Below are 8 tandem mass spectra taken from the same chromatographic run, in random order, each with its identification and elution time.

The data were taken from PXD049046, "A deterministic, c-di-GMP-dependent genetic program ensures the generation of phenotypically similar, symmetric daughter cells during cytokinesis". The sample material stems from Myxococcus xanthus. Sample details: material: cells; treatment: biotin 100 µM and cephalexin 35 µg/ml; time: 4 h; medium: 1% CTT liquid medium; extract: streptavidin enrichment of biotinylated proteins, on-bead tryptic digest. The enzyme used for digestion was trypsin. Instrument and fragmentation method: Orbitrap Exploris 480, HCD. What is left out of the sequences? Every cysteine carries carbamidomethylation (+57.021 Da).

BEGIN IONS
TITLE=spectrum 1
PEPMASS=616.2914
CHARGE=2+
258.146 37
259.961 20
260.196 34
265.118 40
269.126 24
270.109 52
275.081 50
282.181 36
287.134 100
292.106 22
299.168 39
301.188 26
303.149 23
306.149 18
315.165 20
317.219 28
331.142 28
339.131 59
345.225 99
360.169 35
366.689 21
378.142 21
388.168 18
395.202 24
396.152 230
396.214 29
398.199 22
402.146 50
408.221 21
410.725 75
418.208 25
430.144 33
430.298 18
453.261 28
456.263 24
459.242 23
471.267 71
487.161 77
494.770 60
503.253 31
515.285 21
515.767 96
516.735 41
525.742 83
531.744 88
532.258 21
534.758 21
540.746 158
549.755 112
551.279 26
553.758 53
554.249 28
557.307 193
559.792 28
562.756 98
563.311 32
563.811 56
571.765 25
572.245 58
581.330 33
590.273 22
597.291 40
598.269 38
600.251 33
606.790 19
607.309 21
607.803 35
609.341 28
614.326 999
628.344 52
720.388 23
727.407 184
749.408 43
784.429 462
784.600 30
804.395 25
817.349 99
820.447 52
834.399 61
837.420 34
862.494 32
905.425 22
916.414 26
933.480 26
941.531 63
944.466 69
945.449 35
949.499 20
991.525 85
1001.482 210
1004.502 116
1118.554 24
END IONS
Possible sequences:
- ETGCGIGPDVAR (confidence 99%)
Annotated peaks:
270.109 b(3)-H2O
275.081 internal GCG
331.142 internal CGI
345.225 y(3)
430.144 b(4)-H2O
487.161 b(5)-H2O
557.307 y(5)
597.291 y(6)-NH3
600.251 b(6)-H2O
614.326 y(6)
727.407 y(7)
784.429 y(8)
944.466 y(9)
1001.482 y(10)
Further peaks fit a co-eluting peptide: VSQVGYSDYGR, 2+, precursor 615.79. Ions: b(3) 315.165, y(3) 395.202, y(7) 817.349, y(8) 916.414
Retention time: 12.9 min

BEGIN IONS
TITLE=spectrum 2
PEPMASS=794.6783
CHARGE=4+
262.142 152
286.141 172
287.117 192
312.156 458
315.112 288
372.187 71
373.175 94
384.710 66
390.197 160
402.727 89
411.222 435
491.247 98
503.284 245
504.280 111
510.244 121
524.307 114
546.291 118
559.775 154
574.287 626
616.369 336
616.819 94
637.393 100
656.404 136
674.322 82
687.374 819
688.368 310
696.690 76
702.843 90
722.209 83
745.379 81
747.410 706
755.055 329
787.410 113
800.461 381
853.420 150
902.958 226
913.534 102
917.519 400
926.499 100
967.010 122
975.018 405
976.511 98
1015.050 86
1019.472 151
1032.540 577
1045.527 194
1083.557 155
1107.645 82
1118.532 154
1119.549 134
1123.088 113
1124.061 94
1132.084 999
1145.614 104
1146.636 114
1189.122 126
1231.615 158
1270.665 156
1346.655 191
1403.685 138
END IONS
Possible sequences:
- IIPVDVYIPGCPPRPEQVLDGLMLLQDK (confidence 99%)
Annotated peaks:
262.142 y(2)
286.141 internal LDG
312.156 internal PVD
315.112 internal PGC
372.187 y(3)-H2O
373.175 y(3)-NH3
390.197 y(3)
411.222 internal PVDV
491.247 internal DVYI
503.284 y(4)
574.287 internal PVDVY
616.369 y(5)
637.393 b(6)
687.374 internal PVDVYI
747.410 y(6)
755.055 y(20)^3+
800.461 b(7)
913.534 b(8)
917.519 y(8)
926.499 y(16)^2+
975.018 y(17)^2+
1032.540 y(9)
1083.557 y(19)^2+
1123.088 y(20)-H2O^2+
1132.084 y(20)^2+
1145.614 y(10)
Retention time: 42.6 min

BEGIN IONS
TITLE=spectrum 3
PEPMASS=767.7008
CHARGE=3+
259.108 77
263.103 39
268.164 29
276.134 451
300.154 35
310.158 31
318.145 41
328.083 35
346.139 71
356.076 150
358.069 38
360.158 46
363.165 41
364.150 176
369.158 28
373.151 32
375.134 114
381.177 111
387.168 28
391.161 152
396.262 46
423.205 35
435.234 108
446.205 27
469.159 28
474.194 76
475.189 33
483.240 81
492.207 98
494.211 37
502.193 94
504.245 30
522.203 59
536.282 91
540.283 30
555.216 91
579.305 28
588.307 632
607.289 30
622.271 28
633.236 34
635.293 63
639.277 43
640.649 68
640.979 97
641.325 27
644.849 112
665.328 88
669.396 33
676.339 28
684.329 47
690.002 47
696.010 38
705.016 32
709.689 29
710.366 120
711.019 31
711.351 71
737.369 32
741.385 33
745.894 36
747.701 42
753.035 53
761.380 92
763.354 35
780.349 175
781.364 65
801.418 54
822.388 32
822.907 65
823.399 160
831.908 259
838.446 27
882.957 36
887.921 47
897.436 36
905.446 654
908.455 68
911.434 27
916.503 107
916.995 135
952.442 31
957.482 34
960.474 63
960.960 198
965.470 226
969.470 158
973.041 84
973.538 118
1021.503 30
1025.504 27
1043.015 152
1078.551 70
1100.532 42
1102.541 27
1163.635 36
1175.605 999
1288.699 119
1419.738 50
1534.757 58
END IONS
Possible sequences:
- TDFQFQDMLPLGKDETPYR (confidence 99%)
Annotated peaks:
263.103 internal DF
268.164 internal PLG
276.134 internal FQ
346.139 b(3)-H2O
360.158 internal DML
364.150 b(3)
375.134 internal QDM
391.161 internal DFQ
396.262 internal PLGK
423.205 internal FQF
435.234 y(3)
446.205 y(7)-NH3^2+
474.194 b(4)-H2O
475.189 b(4)-NH3
483.240 y(8)^2+
492.207 b(4)
522.203 internal FQDM
536.282 y(4)
579.305 y(10)-H2O^2+
588.307 y(10)^2+
639.277 b(5)
644.849 y(11)^2+
665.328 y(5)
710.366 y(12)^2+
761.380 b(13)^2+
780.349 y(6)
822.907 y(14)-H2O^2+
823.399 y(14)-NH3^2+
831.908 y(14)^2+
905.446 y(15)^2+
908.455 y(7)
960.474 y(16)-H2O^2+
960.960 y(16)-NH3^2+
965.470 y(8)
969.470 y(16)^2+
1043.015 y(17)^2+
1078.551 y(9)
1100.532 y(18)^2+
1175.605 y(10)
1288.699 y(11)
1419.738 y(12)
1534.757 y(13)
Retention time: 31.5 min

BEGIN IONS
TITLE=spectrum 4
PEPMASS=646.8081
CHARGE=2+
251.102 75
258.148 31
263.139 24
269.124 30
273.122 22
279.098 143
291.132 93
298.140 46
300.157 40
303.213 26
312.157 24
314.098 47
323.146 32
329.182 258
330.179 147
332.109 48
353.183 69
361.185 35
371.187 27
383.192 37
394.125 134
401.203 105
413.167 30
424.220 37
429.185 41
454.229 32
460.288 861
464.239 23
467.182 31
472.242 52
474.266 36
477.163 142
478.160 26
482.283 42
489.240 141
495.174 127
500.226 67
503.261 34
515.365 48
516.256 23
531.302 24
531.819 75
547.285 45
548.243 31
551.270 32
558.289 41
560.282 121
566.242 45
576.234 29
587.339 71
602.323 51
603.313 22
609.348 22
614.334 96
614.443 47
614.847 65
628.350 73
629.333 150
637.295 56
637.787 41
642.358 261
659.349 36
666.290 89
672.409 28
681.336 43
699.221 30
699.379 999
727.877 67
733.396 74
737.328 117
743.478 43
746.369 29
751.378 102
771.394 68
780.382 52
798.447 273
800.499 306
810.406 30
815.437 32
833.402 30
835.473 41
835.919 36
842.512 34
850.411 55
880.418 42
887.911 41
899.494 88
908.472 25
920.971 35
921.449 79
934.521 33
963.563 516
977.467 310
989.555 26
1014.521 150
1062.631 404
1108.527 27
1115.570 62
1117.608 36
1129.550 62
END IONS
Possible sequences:
- YDDTVGPALEGR (confidence 99%)
Annotated peaks:
251.102 a(2)
258.148 internal TVG
279.098 b(2)
300.157 internal LEG
314.098 internal DDT-H2O
332.109 internal DDT
361.185 y(3)
394.125 b(3)
474.266 y(4)
477.163 b(4)-H2O
495.174 b(4)
576.234 b(5)-H2O
642.358 y(6)
699.379 y(7)
798.447 y(8)
899.494 y(9)
1014.521 y(10)
1129.550 y(11)
Retention time: 16.1 min

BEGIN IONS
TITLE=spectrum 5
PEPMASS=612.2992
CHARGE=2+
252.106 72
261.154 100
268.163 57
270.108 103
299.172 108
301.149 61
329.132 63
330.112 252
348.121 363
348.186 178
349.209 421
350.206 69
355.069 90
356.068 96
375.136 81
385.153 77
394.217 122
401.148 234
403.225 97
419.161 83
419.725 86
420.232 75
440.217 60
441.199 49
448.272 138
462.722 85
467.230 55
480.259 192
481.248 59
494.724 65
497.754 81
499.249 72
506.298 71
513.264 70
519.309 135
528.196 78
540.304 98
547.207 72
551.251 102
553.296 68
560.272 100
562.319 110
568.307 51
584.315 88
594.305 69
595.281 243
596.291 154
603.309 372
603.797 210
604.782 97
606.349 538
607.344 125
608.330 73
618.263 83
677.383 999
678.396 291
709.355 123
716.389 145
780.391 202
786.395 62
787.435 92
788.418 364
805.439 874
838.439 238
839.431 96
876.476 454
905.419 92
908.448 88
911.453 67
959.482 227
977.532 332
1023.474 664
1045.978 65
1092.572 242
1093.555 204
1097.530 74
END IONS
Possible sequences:
- MDTAQASAVTTK (confidence 99%)
Annotated peaks:
301.149 internal TAQ
330.112 b(3)-H2O
348.121 b(3)
349.209 y(3)
394.217 y(8)-H2O^2+
401.148 b(4)-H2O
403.225 y(8)^2+
419.161 b(4)
448.272 y(4)
480.259 y(10)-H2O^2+
519.309 y(5)
603.797 precursor-NH3^2+
606.349 y(6)
618.263 b(6)
677.383 y(7)
787.435 y(8)-H2O
788.418 y(8)-NH3
805.439 y(8)
876.476 y(9)
977.532 y(10)
1092.572 y(11)
Retention time: 10.2 min

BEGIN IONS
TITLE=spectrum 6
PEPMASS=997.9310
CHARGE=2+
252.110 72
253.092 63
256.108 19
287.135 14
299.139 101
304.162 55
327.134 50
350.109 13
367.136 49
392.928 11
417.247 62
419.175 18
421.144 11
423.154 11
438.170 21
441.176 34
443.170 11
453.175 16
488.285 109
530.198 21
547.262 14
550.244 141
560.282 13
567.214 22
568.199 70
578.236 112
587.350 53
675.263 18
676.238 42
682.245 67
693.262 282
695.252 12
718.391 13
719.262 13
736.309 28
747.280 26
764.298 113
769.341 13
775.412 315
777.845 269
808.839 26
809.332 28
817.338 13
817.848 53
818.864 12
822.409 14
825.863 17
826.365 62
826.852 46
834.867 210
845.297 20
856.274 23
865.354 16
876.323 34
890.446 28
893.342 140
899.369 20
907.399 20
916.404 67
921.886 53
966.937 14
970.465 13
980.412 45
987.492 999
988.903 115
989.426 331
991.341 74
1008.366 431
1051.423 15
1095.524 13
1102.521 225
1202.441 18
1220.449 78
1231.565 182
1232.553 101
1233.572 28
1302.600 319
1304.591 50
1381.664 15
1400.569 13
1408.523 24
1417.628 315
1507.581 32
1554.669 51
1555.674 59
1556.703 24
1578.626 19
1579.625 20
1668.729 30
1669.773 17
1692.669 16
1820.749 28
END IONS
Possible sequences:
- YYNHDAEDPDGMVALER (confidence 99%)
Annotated peaks:
252.110 internal NH
253.092 internal HD
287.135 y(2)-NH3
299.139 a(2)
304.162 y(2)
327.134 b(2)
367.136 internal NHD
417.247 y(3)
438.170 internal NHDA
441.176 b(3)
453.175 internal HDAE
488.285 y(4)
530.198 internal YNHD
550.244 a(4)
578.236 b(4)
587.350 y(5)
676.238 b(5)-NH3
693.262 b(5)
718.391 y(6)
736.309 a(6)
747.280 b(6)-NH3
764.298 b(6)
769.341 y(14)-NH3^2+
775.412 y(7)
777.845 y(14)^2+
825.863 y(15)-H2O^2+
834.867 y(15)^2+
876.323 b(7)-NH3
890.446 y(8)
893.342 b(7)
907.399 y(16)-H2O^2+
916.404 y(16)^2+
970.465 y(9)-NH3
987.492 y(9)
989.426 precursor-NH3^2+
991.341 b(8)-NH3
1008.366 b(8)
1102.521 y(10)
1202.441 b(10)-H2O
1220.449 b(10)
1231.565 y(11)
1302.600 y(12)
1408.523 b(12)
1417.628 y(13)
1507.581 b(13)
1578.626 b(14)
1579.625 b(14) 13C
1668.729 y(15)
1820.749 b(16)
Retention time: 18.8 min

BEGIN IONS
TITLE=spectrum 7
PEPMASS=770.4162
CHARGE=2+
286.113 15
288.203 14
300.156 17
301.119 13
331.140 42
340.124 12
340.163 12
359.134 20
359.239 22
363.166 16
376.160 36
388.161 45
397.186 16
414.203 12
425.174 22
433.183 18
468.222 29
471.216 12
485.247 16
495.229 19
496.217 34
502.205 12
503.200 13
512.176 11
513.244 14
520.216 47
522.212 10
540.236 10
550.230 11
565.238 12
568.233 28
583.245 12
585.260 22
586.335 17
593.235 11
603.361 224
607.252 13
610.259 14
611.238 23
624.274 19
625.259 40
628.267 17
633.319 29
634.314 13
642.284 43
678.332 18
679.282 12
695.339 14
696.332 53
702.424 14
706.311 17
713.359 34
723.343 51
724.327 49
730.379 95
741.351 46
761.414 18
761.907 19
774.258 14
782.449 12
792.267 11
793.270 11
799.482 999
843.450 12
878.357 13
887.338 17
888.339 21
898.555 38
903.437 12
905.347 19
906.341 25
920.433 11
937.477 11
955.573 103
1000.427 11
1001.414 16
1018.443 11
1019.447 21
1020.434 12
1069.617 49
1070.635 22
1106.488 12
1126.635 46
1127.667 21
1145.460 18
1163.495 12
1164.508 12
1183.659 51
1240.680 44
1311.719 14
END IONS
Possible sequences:
- LDAGGGNGVPVPFALR (confidence 99%)
Annotated peaks:
286.113 internal GGGN
288.203 y(2)
300.156 b(3)
359.239 y(3)
414.203 b(5)
471.216 b(6)
568.233 b(7)-NH3
585.260 b(7)
586.335 y(5)-NH3
603.361 y(5)
624.274 b(8)-H2O
625.259 b(8)-NH3
642.284 b(8)
702.424 y(6)
713.359 a(9)
723.343 b(9)-H2O
724.327 b(9)-NH3
741.351 b(9)
761.414 precursor-H2O^2+
761.907 precursor-NH3^2+
782.449 y(7)-NH3
799.482 y(7)
898.555 y(8)
937.477 b(11)
955.573 y(9)
1069.617 y(10)
1126.635 y(11)
1183.659 y(12)
1240.680 y(13)
1311.719 y(14)
Retention time: 28.6 min

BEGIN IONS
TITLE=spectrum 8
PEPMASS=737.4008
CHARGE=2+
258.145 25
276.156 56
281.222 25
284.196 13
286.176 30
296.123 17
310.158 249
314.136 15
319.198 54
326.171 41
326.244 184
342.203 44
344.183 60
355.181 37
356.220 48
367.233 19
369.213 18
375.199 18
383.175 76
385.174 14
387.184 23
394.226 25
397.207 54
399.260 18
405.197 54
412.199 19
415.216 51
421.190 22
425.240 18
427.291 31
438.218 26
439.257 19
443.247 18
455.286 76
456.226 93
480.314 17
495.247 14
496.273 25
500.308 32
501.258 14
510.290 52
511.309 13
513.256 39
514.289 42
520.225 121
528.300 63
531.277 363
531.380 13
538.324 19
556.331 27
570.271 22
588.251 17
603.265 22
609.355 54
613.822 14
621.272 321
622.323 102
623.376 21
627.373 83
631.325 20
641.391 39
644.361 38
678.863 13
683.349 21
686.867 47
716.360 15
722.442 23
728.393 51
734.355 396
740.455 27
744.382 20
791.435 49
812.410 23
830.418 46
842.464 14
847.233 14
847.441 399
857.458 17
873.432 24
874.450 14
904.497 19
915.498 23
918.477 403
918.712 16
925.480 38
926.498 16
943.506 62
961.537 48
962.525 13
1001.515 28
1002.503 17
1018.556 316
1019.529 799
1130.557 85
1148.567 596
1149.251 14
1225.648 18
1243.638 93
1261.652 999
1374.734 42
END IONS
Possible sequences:
- VILETALLTDEEK (confidence 90%)
Annotated peaks:
258.145 y(2)-H2O
276.156 y(2)
286.176 internal TAL
326.171 internal LET-H2O
326.244 b(3)
344.183 internal LET
356.220 internal ILE
387.184 y(3)-H2O
399.260 internal TALL
405.197 y(3)
415.216 y(7)-H2O^2+
427.291 a(4)
443.247 internal LLTD
455.286 b(4)
501.258 y(9)-H2O^2+
520.225 y(4)
538.324 b(5)-H2O
556.331 b(5)
603.265 y(5)-H2O
609.355 b(6)-H2O
621.272 y(5)
622.323 y(11)-H2O^2+
627.373 b(6)
631.325 y(11)^2+
678.863 y(12)-H2O^2+
722.442 b(7)-H2O
734.355 y(6)
740.455 b(7)
830.418 y(7)-NH3
847.441 y(7)
918.477 y(8)
1001.515 y(9)-H2O
1002.503 y(9)-NH3
1019.529 y(9)
1130.557 y(10)-H2O
1148.567 y(10)
1243.638 y(11)-H2O
1261.652 y(11)
1374.734 y(12)
Retention time: 26.6 min